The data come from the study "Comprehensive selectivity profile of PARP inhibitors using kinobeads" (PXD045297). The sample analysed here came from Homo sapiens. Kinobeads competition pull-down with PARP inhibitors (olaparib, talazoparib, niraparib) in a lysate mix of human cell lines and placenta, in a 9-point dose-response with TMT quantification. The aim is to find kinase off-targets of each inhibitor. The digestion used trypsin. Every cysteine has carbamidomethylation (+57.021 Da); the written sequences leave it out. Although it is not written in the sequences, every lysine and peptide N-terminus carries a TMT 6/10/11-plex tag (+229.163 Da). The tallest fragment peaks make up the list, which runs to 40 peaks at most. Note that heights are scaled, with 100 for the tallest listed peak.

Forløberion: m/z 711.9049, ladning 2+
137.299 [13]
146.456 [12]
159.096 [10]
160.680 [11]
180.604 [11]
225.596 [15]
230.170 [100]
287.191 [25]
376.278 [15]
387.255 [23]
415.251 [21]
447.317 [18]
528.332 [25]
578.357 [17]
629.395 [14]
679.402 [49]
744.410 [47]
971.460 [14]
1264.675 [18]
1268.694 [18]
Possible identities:
  GQLTDTMAK, 99%
Modified residues: only the fixed ones
Calculated monoisotopic mass: 1421.7954 Da
Mass error: -0.1 ppm
Backbone bonds with an ion: 7 of 8
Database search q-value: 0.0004
Peptide ends: one end was not made by the enzyme
Assigned peaks: 230.170 cleaved tag, 287.191 b1, 376.278 y1, 387.255 a2, 415.251 b2, 447.317 y2, 528.332 b3, 578.357 y3, 679.402 y4, 744.410 b5